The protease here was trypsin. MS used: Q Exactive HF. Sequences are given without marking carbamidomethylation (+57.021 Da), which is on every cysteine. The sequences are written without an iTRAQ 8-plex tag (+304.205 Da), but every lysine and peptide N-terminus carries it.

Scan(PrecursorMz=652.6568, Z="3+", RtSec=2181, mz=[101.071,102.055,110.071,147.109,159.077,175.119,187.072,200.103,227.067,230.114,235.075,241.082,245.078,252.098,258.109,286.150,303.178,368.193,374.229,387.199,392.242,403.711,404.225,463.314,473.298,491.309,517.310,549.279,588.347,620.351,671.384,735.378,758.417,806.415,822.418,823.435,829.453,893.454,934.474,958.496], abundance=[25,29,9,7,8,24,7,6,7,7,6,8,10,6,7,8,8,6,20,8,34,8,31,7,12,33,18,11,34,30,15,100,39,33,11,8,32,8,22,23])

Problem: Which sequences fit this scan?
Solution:
1. SVEDAQEASM(ox)ALTQR | 99%

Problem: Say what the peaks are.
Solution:
- y1, 175.12
- y2, 303.18
- y3, 404.23
- y4, 517.31
- y5, 588.35
- y6(2+), 368.19
- y7, 822.42
- y8, 893.45
- b1, 392.24
- b2, 491.31
- b3, 620.35
- b4, 735.38
- b5, 806.42
- b6, 934.47
- y2-NH3, 286.15
- y3-NH3, 387.20
- y6-CH4SO, 671.38
- y7-CH4SO, 758.42
- y8-CH4SO, 829.45
- y9-CH4SO, 958.50
- b2-H2O, 473.30
- a2, 463.31
- internal-AS, 159.08
- internal-DA, 187.07
- internal-AQ, 200.10
- internal-ED-H2O, 227.07
- internal-TQ, 230.11
- internal-SM(ox), 235.08
- internal-ED, 245.08
- internal-QE, 258.11
- imm. Q, 101.07
- imm. E, 102.06

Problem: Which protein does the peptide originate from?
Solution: Collagen alpha-3(VI) chain (A0A8C2RV80), residues 1749 to 1763 (shared; other genes: 9).

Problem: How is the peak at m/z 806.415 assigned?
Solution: At m/z 806.415: b5, corresponding to the first 5 residues (SVEDA), charge 1+.

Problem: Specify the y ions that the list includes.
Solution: y1, y2, y3, y4, y5, y6, y7 and y8.